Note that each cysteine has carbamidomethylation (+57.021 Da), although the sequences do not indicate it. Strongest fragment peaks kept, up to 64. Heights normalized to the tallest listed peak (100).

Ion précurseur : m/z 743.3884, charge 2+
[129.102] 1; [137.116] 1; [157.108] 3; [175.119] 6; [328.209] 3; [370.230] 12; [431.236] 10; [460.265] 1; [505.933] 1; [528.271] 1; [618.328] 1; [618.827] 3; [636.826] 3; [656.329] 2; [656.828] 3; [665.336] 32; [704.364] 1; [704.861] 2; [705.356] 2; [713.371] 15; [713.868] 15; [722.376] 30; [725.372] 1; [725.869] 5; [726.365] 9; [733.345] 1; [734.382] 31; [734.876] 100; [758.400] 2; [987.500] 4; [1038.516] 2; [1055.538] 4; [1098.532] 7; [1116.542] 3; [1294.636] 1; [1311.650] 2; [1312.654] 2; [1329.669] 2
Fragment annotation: 175.119 y1, 431.236 y4, 987.500 y9, 1116.542 y10, 636.826 y11(2+), 1329.669 y12, 665.336 y12(2+), 370.230 b3, 1055.538 b9, 528.271 b9(2+), 1311.650 b12, 656.329 b12(2+), 157.108 y1-18, 1098.532 y10-18, 656.828 y12-17(2+), 1038.516 b9-17, 1294.636 b12-17, 734.382 precursor-18(2+), 734.876 precursor-17(2+), 1312.654 b12 isotope
Candidates, best first: {"RGREGLWAEGQAR": "almost certain, 99%"}
PTMs: none
Chemical formula: C62H100N24O19
Error: +1.7 ppm
Matched intensity: 70%
Backbone bonds with an ion: 6 of 12
Source protein: Synemin (SYNM, O15061)
Protein's organism: Homo sapiens

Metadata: The specimen is from Homo sapiens. The digestion used trypsin. Fragment ions were generated by HCD.